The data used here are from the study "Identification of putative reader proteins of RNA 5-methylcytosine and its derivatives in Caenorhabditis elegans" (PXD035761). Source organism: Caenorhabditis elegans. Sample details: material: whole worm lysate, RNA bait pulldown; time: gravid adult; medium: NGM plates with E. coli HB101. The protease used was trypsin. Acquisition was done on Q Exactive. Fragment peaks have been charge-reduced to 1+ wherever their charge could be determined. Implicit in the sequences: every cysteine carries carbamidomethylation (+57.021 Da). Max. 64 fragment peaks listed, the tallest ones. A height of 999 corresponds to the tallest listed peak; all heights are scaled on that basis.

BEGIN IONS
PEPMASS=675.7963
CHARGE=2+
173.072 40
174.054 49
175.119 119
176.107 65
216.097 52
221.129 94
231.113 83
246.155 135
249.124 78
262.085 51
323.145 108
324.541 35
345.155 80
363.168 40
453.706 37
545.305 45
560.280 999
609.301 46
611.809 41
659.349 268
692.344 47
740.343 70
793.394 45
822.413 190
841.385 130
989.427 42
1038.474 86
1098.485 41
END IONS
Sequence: FTNM(ox)TMSTM(ox)VR, probability 0.95
Mods: oxidation on M4 and oxidation on M9
Elemental formula: C54H91N15O19S3
Theoretical neutral mass: 1349.5778 Da
Bond coverage: 6 of 10
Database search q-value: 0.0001
Species: Caenorhabditis elegans
What each peak is:
175.119 → y(1)
221.129 → a(2)
231.113 → b(2)-H2O
249.124 → b(2)
345.155 → b(3)-H2O
363.168 → b(3)
545.305 → y(5)-CH4SO
609.301 → y(5)
740.343 → y(6)
841.385 → y(7)
1038.474 → y(9)-CH4SO